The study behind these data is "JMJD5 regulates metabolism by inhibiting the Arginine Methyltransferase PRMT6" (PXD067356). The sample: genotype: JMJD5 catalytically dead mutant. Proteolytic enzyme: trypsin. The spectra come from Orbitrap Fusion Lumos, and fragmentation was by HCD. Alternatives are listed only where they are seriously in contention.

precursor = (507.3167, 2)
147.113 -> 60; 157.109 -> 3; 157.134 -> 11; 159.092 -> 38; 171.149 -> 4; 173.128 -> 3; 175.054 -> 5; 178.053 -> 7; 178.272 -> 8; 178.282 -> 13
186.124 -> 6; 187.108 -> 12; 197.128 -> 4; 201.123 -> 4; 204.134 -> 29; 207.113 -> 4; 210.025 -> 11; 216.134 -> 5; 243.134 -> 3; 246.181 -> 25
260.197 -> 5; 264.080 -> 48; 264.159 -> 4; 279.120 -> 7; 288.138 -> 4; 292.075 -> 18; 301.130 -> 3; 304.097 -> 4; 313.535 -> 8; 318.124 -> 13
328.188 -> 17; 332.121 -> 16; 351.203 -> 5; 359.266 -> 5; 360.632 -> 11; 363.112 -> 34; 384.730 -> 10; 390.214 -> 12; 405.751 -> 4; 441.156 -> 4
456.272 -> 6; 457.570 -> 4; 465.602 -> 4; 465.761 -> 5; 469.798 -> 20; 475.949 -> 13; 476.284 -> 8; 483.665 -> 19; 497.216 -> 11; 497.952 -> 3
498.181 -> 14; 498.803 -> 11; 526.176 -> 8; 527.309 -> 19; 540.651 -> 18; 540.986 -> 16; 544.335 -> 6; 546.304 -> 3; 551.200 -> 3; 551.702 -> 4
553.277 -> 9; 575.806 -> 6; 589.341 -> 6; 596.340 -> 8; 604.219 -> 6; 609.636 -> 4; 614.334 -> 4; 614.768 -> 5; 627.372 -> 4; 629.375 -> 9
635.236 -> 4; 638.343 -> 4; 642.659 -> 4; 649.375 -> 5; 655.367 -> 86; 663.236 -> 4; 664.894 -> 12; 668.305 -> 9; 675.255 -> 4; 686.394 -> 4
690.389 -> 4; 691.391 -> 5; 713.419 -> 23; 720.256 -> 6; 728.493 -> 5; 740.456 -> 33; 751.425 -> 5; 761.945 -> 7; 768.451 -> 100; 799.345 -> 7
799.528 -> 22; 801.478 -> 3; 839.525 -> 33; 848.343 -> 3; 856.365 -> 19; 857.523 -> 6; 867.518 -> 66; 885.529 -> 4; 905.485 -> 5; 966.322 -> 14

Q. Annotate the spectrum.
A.
  147.113 y1 +K
  246.181 y2 +V
  359.266 y3 +L
  857.523 y7
  456.272 b3 +RWL
  527.309 b4 +A
  264.159 b4++
  655.367 b5 +Q
  328.188 b5++
  768.451 b6 +L
  384.730 b6++
  867.518 b7 +V
  638.343 b5-NH3
  751.425 b6-NH3
  627.372 a5
  740.456 a6
  839.525 a7
  498.803 parent-NH3++
  159.092 imm W

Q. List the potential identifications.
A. RWLAQLVK
Assignment confidence: 0.99
Other possibilities: none

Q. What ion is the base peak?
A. The ion b6 accounts for m/z 768.451: the first 6 residues (RWLAQL), charge 1+.

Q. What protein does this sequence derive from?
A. CCR4-NOT transcription complex subunit 9 (CNOT9, Q92600, Homo sapiens), residues 274 to 281 (shared; other genes: 1).